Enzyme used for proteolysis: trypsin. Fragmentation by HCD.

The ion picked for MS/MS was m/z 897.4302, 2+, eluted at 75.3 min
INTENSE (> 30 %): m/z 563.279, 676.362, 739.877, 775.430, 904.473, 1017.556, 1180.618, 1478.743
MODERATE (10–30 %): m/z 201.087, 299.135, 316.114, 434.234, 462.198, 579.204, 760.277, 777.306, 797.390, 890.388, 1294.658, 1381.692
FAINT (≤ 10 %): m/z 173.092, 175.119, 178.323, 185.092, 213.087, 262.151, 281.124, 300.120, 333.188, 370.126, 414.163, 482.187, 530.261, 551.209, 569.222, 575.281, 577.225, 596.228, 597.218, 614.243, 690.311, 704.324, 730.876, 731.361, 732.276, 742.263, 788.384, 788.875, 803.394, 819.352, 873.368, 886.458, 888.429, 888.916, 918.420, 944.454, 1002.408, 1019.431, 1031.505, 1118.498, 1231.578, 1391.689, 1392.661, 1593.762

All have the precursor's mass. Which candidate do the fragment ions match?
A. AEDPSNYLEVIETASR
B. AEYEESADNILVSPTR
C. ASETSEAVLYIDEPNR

AEDPSNYLEVIETASR (A). b and y ions matched in the spectrum: 24 for A, 4 for B and 2 for C.

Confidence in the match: almost certain
Fragment matches: 173.092 [a2] | 175.119 [y1] | 185.092 [int PS] | 201.087 [b2] | 213.087 [int DP] | 262.151 [y2] | 281.124 [int PSN-H2O] | 299.135 [int PSN] | 300.120 [int DPS] | 316.114 [b3] | 333.188 [y3] | 414.163 [int DPSN] | 434.234 [y4] | 462.198 [int PSNY] | 482.187 [b5-H2O] | 563.279 [y5] | 575.281 [int PSNYL] | 596.228 [b6-H2O] | 597.218 [b6-NH3] | 614.243 [b6] | 676.362 [y6] | 704.324 [int PSNYLE] | 730.876 [y13-H2O^2+] | 731.361 [y13-NH3^2+] | 739.877 [y13^2+] | 760.277 [b7-NH3] | 775.430 [y7] | 777.306 [b7] | 788.384 [y14-H2O^2+] | 788.875 [y14-NH3^2+] | 797.390 [y14^2+] | 873.368 [b8-NH3] | 886.458 [y8-H2O] | 888.429 [parent-H2O^2+] | 888.916 [parent-NH3^2+] | 890.388 [b8] | 904.473 [y8] | 1002.408 [b9-NH3] | 1017.556 [y9] | 1019.431 [b9] | 1118.498 [b10] | 1180.618 [y10] | 1231.578 [b11] | 1294.658 [y11] | 1381.692 [y12] | 1478.743 [y13] | 1593.762 [y14]